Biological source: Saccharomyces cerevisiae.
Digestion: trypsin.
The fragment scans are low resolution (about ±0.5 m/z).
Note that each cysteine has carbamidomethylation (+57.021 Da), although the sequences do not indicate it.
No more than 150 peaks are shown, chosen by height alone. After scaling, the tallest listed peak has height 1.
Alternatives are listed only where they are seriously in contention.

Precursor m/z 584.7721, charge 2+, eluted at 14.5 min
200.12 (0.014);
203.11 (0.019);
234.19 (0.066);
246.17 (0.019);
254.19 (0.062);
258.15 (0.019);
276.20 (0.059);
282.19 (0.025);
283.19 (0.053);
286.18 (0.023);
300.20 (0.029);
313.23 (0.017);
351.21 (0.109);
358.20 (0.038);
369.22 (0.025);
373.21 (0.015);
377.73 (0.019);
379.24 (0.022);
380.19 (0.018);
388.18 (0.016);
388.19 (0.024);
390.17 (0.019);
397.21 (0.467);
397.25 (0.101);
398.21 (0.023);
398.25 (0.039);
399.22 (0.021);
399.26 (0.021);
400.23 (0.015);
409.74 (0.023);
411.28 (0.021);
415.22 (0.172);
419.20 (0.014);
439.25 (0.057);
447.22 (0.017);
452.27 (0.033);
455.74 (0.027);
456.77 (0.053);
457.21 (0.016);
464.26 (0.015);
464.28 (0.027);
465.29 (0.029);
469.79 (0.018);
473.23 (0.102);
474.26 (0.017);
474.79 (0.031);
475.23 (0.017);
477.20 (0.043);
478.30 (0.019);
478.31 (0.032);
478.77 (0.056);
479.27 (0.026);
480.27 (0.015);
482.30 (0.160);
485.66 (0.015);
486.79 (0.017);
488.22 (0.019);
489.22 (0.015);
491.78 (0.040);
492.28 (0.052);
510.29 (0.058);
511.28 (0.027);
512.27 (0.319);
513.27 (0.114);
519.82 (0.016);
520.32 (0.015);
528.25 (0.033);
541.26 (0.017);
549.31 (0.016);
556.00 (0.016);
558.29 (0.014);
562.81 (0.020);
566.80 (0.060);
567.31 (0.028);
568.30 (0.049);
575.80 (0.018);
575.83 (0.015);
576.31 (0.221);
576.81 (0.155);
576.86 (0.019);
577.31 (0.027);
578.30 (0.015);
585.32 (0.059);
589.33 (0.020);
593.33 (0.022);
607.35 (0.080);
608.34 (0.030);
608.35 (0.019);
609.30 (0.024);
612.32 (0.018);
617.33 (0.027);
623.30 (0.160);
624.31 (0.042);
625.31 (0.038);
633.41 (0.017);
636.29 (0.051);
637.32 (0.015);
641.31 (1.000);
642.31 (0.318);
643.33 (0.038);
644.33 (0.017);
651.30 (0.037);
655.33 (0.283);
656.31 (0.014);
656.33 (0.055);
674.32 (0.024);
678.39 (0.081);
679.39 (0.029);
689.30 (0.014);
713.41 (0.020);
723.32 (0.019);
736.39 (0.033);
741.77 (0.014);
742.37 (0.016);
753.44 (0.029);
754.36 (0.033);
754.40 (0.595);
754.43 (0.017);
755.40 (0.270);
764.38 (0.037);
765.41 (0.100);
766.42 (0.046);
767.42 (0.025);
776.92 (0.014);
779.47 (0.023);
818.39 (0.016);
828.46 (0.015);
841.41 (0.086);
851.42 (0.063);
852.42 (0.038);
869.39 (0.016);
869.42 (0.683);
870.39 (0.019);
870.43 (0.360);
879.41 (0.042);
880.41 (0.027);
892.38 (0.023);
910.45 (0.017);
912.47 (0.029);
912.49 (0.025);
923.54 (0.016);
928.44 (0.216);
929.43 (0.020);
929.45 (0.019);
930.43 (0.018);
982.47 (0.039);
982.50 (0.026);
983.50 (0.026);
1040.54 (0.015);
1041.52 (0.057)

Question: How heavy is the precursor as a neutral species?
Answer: Result 1167.530 Da; calc: (m/z − 1.00728) × 2.

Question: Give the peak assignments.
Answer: y2+ +SK at 234.19, y3+ +Y at 397.21, y4+ +D at 512.27, y5+ +E at 641.31, y6+ +I at 754.40, y7+ +D at 869.42, y8+ +L at 982.47, b3+ +EGL at 300.20, b4+ +D at 415.22, b5+ +I at 528.25, y3-H2O+ at 379.24, y5-H2O+ at 623.30, y6-H2O+ at 736.39, y7-H2O+ at 851.42, b3-H2O+ at 282.19, b5-H2O+ at 510.29, y4+ isotope at 513.27, y5+ isotope at 642.31, y7+ isotope at 870.39

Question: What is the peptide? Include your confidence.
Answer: EGLDIEDYSK (very strong, 99%)

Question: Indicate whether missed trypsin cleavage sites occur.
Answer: None were missed.